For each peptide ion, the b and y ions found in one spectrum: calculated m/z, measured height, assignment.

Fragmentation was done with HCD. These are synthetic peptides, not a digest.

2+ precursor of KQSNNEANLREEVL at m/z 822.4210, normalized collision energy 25
picco 756.8737 int. 1.00 b_13^2
picco 707.3395 int. 0.49 b_12^2
picco 758.3735 int. 0.34 y_13^2
picco 1387.6812 int. 0.18 y_12
picco 943.5208 int. 0.16 y_8
picco 872.4836 int. 0.14 y_7
picco 257.1608 int. 0.14 b_2
picco 1072.5634 int. 0.13 y_9
picco 645.3566 int. 0.12 y_5
picco 642.8182 int. 0.12 b_11^2
picco 701.3213 int. 0.10 b_6
picco 578.2969 int. 0.10 b_10^2
picco 1186.6062 int. 0.06 y_10
picco 772.3584 int. 0.06 b_7
picco 344.1928 int. 0.05 b_3
picco 1515.7397 int. 0.04 y_13
picco 572.2787 int. 0.04 b_5
picco 999.4854 int. 0.04 b_9
picco 231.1703 int. 0.03 y_2

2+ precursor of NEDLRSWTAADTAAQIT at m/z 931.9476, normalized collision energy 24
picco 815.8764 int. 1.00 b_15^2
picco 751.8472 int. 0.88 b_14^2
picco 872.4185 int. 0.81 b_16^2
picco 680.8101 int. 0.70 b_12^2
picco 716.3286 int. 0.63 b_13^2
picco 1502.6870 int. 0.48 b_14
picco 1144.5382 int. 0.42 b_10
picco 1073.5011 int. 0.34 b_9
picco 1431.6499 int. 0.34 b_13
picco 1259.5651 int. 0.33 b_11
picco 901.4163 int. 0.28 b_7
picco 1002.4639 int. 0.27 b_8
picco 361.2082 int. 0.24 y_3
picco 630.2862 int. 0.21 b_11^2
picco 1630.7456 int. 0.20 b_15
picco 233.1496 int. 0.20 y_2
picco 1360.6128 int. 0.19 b_12
picco 628.3049 int. 0.13 b_5
picco 432.2453 int. 0.12 y_4
picco 244.0928 int. 0.10 b_2
picco 120.0655 int. 0.08 y_1
picco 572.7727 int. 0.07 b_10^2
picco 715.3369 int. 0.06 b_6
picco 861.4312 int. 0.05 y_9
picco 790.3941 int. 0.04 y_8
picco 719.3570 int. 0.04 y_7
picco 604.3301 int. 0.04 y_6
picco 472.2038 int. 0.04 b_4
picco 503.2824 int. 0.04 y_5
picco 962.4789 int. 0.04 y_10
picco 537.2542 int. 0.03 b_9^2
picco 1619.8024 int. 0.02 y_15
picco 1391.6914 int. 0.02 y_13

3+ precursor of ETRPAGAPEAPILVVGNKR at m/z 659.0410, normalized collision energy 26
picco 498.3217 int. 1.00 y_9^2
picco 980.4796 int. 0.70 b_10
picco 672.4152 int. 0.60 y_6
picco 573.3467 int. 0.46 y_5
picco 490.7434 int. 0.43 b_10^2
picco 539.2698 int. 0.43 b_11^2
picco 785.4992 int. 0.41 y_7
picco 652.3539 int. 0.40 b_13^2
picco 474.2783 int. 0.40 y_4
picco 995.6360 int. 0.39 y_9
picco 595.8118 int. 0.35 b_12^2
picco 683.3471 int. 0.29 b_7
picco 909.4424 int. 0.26 b_9
picco 533.8402 int. 0.25 y_10^2
picco 393.2532 int. 0.20 y_7^2
picco 455.2249 int. 0.18 b_9^2
picco 898.5833 int. 0.15 y_8
picco 701.8881 int. 0.14 b_14^2
picco 1190.6165 int. 0.14 b_12
picco 646.8879 int. 0.13 y_12^2
picco 175.1190 int. 0.09 y_1
picco 390.7036 int. 0.09 b_8^2
picco 287.1770 int. 0.08 y_5^2
picco 794.9621 int. 0.08 y_16^2
picco 387.1987 int. 0.08 b_3
picco 336.7112 int. 0.06 y_6^2
picco 303.2139 int. 0.04 y_2